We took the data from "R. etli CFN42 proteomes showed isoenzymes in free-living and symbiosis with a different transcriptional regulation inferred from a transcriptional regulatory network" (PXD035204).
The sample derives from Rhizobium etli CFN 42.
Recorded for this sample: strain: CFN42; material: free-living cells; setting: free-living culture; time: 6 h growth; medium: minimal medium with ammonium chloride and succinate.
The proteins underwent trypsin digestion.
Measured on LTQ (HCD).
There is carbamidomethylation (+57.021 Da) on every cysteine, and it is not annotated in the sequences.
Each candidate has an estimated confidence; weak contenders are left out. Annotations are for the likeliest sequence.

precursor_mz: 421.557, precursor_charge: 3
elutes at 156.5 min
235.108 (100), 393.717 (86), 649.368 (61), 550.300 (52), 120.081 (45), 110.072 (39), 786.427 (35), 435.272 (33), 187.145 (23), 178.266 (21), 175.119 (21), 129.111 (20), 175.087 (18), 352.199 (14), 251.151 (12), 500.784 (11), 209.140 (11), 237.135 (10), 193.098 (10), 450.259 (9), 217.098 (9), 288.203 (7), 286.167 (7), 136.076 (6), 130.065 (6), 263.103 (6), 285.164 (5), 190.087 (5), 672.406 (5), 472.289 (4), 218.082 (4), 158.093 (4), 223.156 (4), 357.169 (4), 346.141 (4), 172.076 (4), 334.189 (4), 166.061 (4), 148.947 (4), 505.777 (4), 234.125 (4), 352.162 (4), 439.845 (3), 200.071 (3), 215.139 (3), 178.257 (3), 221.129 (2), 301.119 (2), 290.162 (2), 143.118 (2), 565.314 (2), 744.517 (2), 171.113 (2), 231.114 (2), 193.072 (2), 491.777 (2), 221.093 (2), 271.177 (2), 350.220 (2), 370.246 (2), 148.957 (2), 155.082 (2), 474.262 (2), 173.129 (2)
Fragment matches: 110.072 is Imm-H, 120.081 is Imm-F, 158.093 is y1-NH3, 175.119 is y1, 187.145 is internal TL-CO, 209.140 is internal HV-CO, 215.139 is internal TL, 223.156 is internal LH-CO, 235.108 is a2, 237.135 is internal HV, 251.151 is internal LH, 263.103 is b2, 271.177 is y2-NH3, 288.203 is y2, 334.189 is y8³⁺, 346.141 is b3-H2O, 350.220 is internal LHV, 352.162 is internal HVD, 352.199 is internal TLH, 393.717 is y6²⁺, 435.272 is y3, 450.259 is y7²⁺, 491.777 is y8-H2O²⁺, 500.784 is y8²⁺, 550.300 is y4, 565.314 is y9-H2O²⁺, 649.368 is y5, 786.427 is y6
Call: DFTLHVDFLR
Estimated probability: 0.99
Chemical formula: C59H87N15O16; Explained intensity: 77%; Backbone bonds with an ion: 8 of 9; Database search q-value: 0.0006; Precursor neutral mass: 1261.649 Da; Order not fixed by the main ion series: D1-F2